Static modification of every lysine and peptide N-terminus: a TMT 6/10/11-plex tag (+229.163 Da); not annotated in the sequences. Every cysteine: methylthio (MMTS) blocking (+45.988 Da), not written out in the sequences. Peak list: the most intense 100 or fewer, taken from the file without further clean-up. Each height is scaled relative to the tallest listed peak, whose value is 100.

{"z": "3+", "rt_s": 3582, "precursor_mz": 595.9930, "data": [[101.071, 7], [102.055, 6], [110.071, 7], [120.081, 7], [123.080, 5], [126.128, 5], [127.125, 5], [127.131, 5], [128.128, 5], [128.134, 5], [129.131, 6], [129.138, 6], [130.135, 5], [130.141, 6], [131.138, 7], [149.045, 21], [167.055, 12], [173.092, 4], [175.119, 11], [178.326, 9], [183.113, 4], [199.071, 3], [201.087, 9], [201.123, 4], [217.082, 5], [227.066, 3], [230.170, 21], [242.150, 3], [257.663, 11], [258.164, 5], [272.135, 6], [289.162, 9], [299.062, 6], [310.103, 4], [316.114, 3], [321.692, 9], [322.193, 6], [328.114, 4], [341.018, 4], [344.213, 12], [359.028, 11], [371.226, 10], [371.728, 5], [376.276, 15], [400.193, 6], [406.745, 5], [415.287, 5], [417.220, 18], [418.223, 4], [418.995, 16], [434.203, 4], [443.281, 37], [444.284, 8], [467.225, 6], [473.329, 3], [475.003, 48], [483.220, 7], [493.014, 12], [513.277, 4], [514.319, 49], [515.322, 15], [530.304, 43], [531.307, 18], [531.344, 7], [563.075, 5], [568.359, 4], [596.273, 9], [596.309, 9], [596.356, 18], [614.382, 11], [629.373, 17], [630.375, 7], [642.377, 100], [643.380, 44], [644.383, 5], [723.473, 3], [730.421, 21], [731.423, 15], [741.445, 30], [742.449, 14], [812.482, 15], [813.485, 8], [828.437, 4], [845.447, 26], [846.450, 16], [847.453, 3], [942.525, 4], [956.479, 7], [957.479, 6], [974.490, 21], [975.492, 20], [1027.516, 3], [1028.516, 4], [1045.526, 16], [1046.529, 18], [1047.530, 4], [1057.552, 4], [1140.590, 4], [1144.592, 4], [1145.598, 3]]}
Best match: NVAQVAEDTVLQNR (prob. 0.99)
Mods: only the fixed ones | Formula: C72[13C]4H129N22[15N]O26 | Monoisotopic mass: 1784.9584 Da | Bond coverage: 13 of 13 | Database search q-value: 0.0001 | Protein match: Talin-2 (Tln2, Q71LX4) | Position in protein: 692-705 | Organism: Mus musculus | Neutral mass: 1784.957 Da
Fragment assignments:
175.12	y1
289.16	y2
417.22	y3
530.30	y4
629.37	y5
730.42	y6
845.45	y7
974.49	y8
1045.53	y9
1144.59	y10
344.21	b1
443.28	b2
514.32	b3
642.38	b4
741.45	b5
812.48	b6
272.14	y2-NH3
400.19	y3-NH3
513.28	y4-NH3
956.48	y8-H2O
1027.52	y9-H2O
415.29	a2
614.38	a4
173.09	internal-AE-CO
183.11	internal-TV-H2O
199.07	internal-DT-H2O
201.09	internal-AE
201.12	internal-TV
217.08	internal-DT
242.15	internal-LQ
316.11	internal-AED
101.07	imm Q
102.06	imm E
230.17	intact tag
126.13	tag reporter
127.13	tag reporter
127.13	tag reporter
128.13	tag reporter
128.13	tag reporter
129.13	tag reporter
129.14	tag reporter
130.14	tag reporter
130.14	tag reporter
131.14	tag reporter
418.22	y3+i
444.28	b2+i
515.32	b3+i
531.31	y4+i
630.38	y5+i
643.38	b4+i
644.38	b4+2i
731.42	y6+i
742.45	b5+i
813.49	b6+i
846.45	y7+i
847.45	y7+2i
957.48	y8-H2O+i
975.49	y8+i
1046.53	y9+i
1047.53	y9+2i
1145.60	y10+i

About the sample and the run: The analysed material came from Mus musculus. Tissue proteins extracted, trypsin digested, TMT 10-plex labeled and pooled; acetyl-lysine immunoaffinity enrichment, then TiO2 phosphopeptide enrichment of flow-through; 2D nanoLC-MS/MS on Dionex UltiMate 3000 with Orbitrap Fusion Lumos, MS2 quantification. Sample conditions: strain: C57BL/6J; material: quadriceps muscle; extract: TiO2 phosphopeptide enrichment (acetyl-lysine flow-through); sex: male; mixed groups: young, aged, aged + Corylin, pooled reference. Digestion of the proteins employed trypsin. Analysis was carried out on Orbitrap Fusion Lumos.